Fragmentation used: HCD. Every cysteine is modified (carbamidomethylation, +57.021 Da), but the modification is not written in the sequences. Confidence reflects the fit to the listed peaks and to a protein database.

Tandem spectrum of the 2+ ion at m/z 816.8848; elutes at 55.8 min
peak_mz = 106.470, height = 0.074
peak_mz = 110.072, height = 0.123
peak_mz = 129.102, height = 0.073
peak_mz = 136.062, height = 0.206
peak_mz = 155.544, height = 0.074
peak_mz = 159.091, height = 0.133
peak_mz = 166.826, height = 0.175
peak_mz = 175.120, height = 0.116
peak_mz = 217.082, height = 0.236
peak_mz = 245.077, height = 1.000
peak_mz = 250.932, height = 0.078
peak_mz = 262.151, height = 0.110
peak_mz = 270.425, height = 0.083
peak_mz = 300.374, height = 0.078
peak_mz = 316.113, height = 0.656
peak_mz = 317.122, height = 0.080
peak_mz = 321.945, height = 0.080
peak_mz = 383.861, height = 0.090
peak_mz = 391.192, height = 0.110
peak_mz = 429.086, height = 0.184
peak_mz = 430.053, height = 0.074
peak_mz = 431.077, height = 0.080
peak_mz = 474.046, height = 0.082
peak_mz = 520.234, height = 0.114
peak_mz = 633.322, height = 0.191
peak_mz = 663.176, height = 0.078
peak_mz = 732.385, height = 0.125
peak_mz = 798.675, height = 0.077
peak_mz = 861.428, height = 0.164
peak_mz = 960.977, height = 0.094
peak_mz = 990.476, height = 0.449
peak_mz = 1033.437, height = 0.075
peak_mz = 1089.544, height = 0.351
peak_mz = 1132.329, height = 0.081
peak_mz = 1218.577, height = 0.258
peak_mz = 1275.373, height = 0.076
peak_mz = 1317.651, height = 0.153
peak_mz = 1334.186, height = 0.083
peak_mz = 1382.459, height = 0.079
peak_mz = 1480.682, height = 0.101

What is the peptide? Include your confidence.
1) DEAVEVEEVIEESR: 99%

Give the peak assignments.
245.077: b2
316.113: b3
990.476: y8
1089.544: y9
1218.577: y10
217.082: a2
633.322: y5
861.428: y7
1317.651: y11
732.385: y6
175.120: y1
520.234: y4
391.192: y3
262.151: y2

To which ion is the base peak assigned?
The ion b2 gives the peak at m/z 245.077; it corresponds to the first 2 residues (DE), charge 1+.

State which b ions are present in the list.
b2 and b3.

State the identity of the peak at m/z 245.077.
m/z 245.077 = b2; the first 2 residues (DE), charge 1+.

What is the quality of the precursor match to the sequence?
Compared with the calculated m/z (816.8836), the error amounts to +1.5 ppm.